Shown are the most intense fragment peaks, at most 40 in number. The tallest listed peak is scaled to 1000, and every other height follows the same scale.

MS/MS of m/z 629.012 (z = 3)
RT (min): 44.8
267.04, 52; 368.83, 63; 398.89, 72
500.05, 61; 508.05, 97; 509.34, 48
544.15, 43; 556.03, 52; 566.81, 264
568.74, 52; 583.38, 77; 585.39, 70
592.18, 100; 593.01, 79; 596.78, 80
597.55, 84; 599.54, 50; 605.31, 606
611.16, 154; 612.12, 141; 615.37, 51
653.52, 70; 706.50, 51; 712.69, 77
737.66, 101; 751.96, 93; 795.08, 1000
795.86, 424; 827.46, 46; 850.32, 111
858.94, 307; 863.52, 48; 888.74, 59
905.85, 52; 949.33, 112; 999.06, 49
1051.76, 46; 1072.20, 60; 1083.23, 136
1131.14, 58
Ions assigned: 596.78 [y10^2], 653.52 [y11^2 +I], 795.08 [y14^2 +PDA], 858.94 [y15^2 +Q], 605.31 [y16^3 +P], 509.34 [b5], 737.66 [y6 or y13-18^2], 850.32 [y15-18^2 or y15-17^2]
Peptide candidates:
#1 APQPDAIINEVIFSSRK: 90%
Modified residues: none
Formula: C84H137N23O26
Monoisotopic mass: 1884.0105 Da
Backbone bonds with an ion: 6 of 16
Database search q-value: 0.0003
Species: Akkermansia muciniphila
Order not fixed by the main ion series: P4-D5, I8-K17

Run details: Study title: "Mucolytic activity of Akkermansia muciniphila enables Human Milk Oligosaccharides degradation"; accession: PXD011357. Sample source (organism): Akkermansia muciniphila ATCC BAA-835. The protease here was trypsin. Precursors were fragmented using CID; instrument: LTQ Orbitrap. Fragment tolerance: 0.5 m/z.